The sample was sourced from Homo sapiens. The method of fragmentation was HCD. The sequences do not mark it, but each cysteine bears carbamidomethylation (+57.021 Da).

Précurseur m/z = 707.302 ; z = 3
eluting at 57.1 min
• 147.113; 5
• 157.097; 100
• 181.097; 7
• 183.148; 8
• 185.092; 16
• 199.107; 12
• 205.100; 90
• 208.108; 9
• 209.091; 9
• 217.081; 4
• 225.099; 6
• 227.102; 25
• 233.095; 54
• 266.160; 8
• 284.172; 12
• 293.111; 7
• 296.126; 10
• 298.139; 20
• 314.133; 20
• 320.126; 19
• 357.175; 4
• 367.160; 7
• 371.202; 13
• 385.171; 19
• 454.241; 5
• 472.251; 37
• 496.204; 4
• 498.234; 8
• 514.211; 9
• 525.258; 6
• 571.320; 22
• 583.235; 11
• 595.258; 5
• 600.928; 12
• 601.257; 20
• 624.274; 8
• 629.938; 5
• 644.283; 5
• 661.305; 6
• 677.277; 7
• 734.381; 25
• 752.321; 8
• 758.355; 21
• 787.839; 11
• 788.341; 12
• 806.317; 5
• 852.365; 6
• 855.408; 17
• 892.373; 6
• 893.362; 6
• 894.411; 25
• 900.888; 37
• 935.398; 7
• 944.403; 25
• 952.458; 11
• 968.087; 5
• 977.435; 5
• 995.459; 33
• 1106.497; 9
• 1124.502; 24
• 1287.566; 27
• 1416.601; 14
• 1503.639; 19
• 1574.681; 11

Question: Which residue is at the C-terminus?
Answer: Lysine, K.

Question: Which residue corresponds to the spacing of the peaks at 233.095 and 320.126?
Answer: The interval measures 87.031 and matches serine (S), residue mass 87.032.

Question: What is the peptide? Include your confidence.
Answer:
#1 TMSPEASEYETCYVTSHK (confidence 99%)

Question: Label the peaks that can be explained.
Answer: 147.113 is y1 | 284.172 is y2 | 371.202 is y3 | 472.251 is y4 | 571.320 is y5 | 734.381 is y6 | 894.411 is y7 | 995.459 is y8 | 498.234 is y8++ | 1124.502 is y9 | 1287.566 is y10 | 644.283 is y10++ | 1416.601 is y11 | 1503.639 is y12 | 752.321 is y12++ | 1574.681 is y13 | 787.839 is y13++ | 852.365 is y14++ | 900.888 is y15++ | 600.928 is y15+++ | 944.403 is y16++ | 629.938 is y16+++ | 233.095 is b2 | 320.126 is b3 | 266.160 is y2-H2O | 454.241 is y4-H2O | 1106.497 is y9-H2O | 892.373 is y15-NH3++ | 935.398 is y16-H2O++ | 205.100 is a2 | 157.097 is SP-CO internal | 185.092 is SP internal | 199.107 is PE-CO internal | 209.091 is PE-H2O internal | 217.081 is SE internal | 225.099 is SH internal | 227.102 is PE internal | 293.111 is EY internal | 296.126 is SPE-H2O internal | 298.139 is PEA internal | 314.133 is SPE internal | 385.171 is SPEA internal | 514.211 is PEASE internal | 677.277 is PEASEY internal | 601.257 is y15+++ iso1 | 788.341 is y13++ iso1